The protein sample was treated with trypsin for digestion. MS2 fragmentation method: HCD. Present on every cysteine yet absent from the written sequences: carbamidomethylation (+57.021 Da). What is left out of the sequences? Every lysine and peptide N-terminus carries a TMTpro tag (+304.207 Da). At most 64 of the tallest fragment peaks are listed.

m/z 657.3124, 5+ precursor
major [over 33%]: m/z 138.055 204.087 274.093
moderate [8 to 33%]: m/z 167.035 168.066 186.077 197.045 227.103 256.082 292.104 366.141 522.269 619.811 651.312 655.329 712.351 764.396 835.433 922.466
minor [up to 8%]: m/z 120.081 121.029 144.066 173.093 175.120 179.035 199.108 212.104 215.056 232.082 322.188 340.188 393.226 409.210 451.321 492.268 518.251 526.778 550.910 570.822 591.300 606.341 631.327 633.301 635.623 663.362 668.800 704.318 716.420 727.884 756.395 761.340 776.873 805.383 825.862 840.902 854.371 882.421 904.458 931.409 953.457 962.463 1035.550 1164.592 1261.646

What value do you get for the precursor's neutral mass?
It is 3281.526 Da, since (m/z − 1.00728) × 5 gives that value.

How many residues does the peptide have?
The peptide is 27 residues long.

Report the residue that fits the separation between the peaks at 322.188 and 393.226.
The spacing of 71.038 matches alanine (A), whose residue mass is 71.037.

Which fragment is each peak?
y1+ +R: 175.120
y2+ +F: 322.188
y3+ +A: 393.226
y4+ +E: 522.269
y5+ +E: 651.312
y6+ +L: 764.396
y7+ +A: 835.433
y8+ +S: 922.466
y9+ +L: 1035.550
y10+ +E: 1164.592
y11+ +P: 1261.646
y11++: 631.327
b5++: 492.268
b8++ +S(ph)EG: 668.800
b9++ +A: 704.318
b10++ +N: 761.340
b11++ +E: 825.862
b12++ +G: 854.371
y5-H2O+: 633.301
y8-H2O+: 904.458
b6-H3PO4++: 526.778
b7-H3PO4++: 591.300
b8-H3PO4++: 619.811
b9-H3PO4++: 655.329
b10-H3PO4++: 712.351
b11-H3PO4++: 776.873
b12-H3PO4++: 805.383
b13-H3PO4++: 840.902
b14-H2O++: 931.409
b16-H3PO4++: 962.463
int PEL: 340.188
immonium F: 120.081

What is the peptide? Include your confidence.
RLS(ph)LES(ph)EGANEGATAAPELSALEEAFR
P(correct): 99%